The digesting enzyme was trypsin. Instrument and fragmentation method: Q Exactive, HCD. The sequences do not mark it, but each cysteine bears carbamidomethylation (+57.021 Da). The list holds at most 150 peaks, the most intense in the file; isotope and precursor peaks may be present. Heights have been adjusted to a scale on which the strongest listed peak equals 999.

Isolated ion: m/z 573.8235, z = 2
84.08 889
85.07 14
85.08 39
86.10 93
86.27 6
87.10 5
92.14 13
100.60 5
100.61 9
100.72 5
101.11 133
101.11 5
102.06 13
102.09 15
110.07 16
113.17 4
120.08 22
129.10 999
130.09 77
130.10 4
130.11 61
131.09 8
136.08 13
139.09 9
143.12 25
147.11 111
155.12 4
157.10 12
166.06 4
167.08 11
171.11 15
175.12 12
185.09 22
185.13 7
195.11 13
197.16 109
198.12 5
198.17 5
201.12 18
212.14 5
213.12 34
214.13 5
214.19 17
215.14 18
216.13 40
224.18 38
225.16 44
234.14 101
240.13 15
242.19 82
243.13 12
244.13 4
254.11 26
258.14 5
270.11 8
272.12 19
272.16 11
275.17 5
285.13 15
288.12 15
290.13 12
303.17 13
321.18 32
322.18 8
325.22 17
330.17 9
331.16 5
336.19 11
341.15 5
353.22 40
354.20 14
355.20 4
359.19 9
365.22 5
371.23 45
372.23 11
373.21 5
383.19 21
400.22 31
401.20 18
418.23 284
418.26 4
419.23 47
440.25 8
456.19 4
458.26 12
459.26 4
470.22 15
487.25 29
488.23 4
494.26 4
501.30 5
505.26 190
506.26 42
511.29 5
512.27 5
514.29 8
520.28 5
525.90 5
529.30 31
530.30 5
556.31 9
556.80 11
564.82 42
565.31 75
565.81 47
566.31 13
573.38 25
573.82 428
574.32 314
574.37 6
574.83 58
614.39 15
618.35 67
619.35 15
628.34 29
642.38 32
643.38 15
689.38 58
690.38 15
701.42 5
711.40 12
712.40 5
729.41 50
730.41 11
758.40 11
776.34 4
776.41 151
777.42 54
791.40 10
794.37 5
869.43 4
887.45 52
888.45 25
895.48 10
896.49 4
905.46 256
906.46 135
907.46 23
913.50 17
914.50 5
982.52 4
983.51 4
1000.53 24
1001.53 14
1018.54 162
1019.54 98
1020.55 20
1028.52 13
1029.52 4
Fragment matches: 147.11 = y1, 234.14 = y2, 321.18 = y3, 418.23 = y4, 505.26 = y5, 618.35 = y6, 689.38 = y7, 776.41 = y8, 905.46 = y9, 1018.54 = y10, 242.19 = b2, 371.23 = b3, 458.26 = b4, 529.30 = b5, 642.38 = b6, 729.41 = b7, 913.50 = b9, 1000.53 = b10, 129.10 = y1-H2O, 130.09 = y1-NH3, 216.13 = y2-H2O, 303.17 = y3-H2O, 400.22 = y4-H2O, 401.20 = y4-NH3, 487.25 = y5-H2O, 488.23 = y5-NH3, 244.13 = y5-H2O++, 336.19 = y7-H2O++, 758.40 = y8-H2O, 887.45 = y9-H2O, 224.18 = b2-H2O, 225.16 = b2-NH3, 353.22 = b3-H2O, 354.20 = b3-NH3, 440.25 = b4-H2O, 511.29 = b5-H2O, 512.27 = b5-NH3, 711.40 = b7-H2O, 895.48 = b9-H2O, 982.52 = b10-H2O, 983.51 = b10-NH3, 101.11 = a1, 214.19 = a2, 501.30 = a5, 614.39 = a6, 701.42 = a7, 564.82 = parent-H2O++, 565.31 = parent-NH3++, 573.82 = parent++, 157.10 = int SP-CO, 167.08 = int SP-H2O, 185.09 = int SP, 185.13 = int AI, 201.12 = int IS, 215.14 = int LE-CO, 243.13 = int LE, 254.11 = int SPS-H2O, 270.11 = int ESA-H2O, 272.12 = int SPS, 272.16 = int SAI, 288.12 = int ESA, 330.17 = int LES, 359.19 = int SAIS, 84.08 = K-NH3 immonium, 86.10 = L/I immonium, 102.06 = E immonium, 85.08 = K-NH3 immonium isotope, 87.10 = L/I immonium isotope, 130.11 = y1-H2O isotope, 131.09 = y1-NH3 isotope, 322.18 = y3 isotope, 372.23 = b3 isotope, 419.23 = y4 isotope, 459.26 = b4 isotope, 506.26 = y5 isotope, 530.30 = b5 isotope, 565.81 = parent-NH3++ isotope, 566.31 = parent-NH3++ 2nd isotope, 574.32 = parent++ isotope, 574.83 = parent++ 2nd isotope, 619.35 = y6 isotope, 643.38 = b6 isotope, 690.38 = y7 isotope, 730.41 = b7 isotope, 777.42 = y8 isotope, 888.45 = y9-H2O isotope, 896.49 = b9-H2O isotope, 906.46 = y9 isotope, 907.46 = y9 2nd isotope, 914.50 = b9 isotope, 1001.53 = b10 isotope, 1019.54 = y10 isotope, 1020.55 = y10 2nd isotope
Putative peptide: KLESAISPSSK
Assignment confidence: 99%
Alternative assignments: -
Calculated monoisotopic mass: 1145.6292 Da | Mass error: +2.8 ppm | Cleavages seen: 10 of 10 | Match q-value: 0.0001 | Measured neutral mass: 1145.632 Da | Stretches of unproven order: none